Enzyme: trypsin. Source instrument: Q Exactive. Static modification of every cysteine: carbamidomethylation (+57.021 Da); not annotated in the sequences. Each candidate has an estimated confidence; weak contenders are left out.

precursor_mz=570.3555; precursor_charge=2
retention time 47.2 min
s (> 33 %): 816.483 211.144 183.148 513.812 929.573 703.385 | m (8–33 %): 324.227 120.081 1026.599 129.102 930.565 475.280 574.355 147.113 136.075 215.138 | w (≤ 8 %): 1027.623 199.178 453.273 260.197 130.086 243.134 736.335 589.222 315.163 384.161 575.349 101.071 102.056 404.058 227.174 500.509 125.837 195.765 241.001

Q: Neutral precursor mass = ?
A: Computed: 1138.696 Da. Method: (m/z − 1.00728) × 2.

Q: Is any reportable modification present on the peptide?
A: No, nothing to report.

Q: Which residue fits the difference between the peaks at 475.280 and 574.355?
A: The two peaks differ by 99.075; this matches valine (V), residue mass 99.068.

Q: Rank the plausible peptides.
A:
1. LPLLEVSQLK, probability 0.99

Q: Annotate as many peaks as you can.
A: y7 at 816.483; b2 at 211.144; a2 at 183.148; y9(2+) at 513.812; y8 at 929.573; y6 at 703.385; b3 at 324.227; y1-H2O at 129.102; y4 at 475.280; y5 at 574.355; y1 at 147.113; internal LE-CO at 215.138; internal LL-CO at 199.178; internal PLLE at 453.273; y2 at 260.197; y1-NH3 at 130.086; internal LE at 243.134; internal VSQ at 315.163; imm(Q) at 101.071; imm(E) at 102.056; internal LL at 227.174